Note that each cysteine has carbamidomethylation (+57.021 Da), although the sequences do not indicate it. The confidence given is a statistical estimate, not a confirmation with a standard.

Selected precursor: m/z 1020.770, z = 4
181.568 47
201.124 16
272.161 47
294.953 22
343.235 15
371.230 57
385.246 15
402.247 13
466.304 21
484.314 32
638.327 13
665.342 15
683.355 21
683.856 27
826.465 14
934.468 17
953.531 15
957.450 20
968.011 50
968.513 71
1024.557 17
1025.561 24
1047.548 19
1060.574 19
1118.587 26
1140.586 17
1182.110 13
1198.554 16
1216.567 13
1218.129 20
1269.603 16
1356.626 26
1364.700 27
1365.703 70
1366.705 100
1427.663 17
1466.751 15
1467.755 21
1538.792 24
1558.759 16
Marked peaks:
  968.011 y16++
  1024.557 y17++ +I
  1182.110 y20++ +EDA
  934.468 b8
  1047.548 b9 +I
  1118.587 b10 +A
  1558.759 b14-NH3
  968.513 y16++ isotope
Interpretation: RFSITEEAIADNLDAAEDAIPEQPLEQK[Acetyl]LMSSRPPR
Estimated probability: 0.60
Other candidates: anything else [0.40]

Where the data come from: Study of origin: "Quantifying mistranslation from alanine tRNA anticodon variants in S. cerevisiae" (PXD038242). Species sampled: Saccharomyces cerevisiae. The sample: material: cells; medium: medium lacking leucine and uracil. The proteins had been digested by trypsin. Instrument: Orbitrap Eclipse (fragmentation by HCD).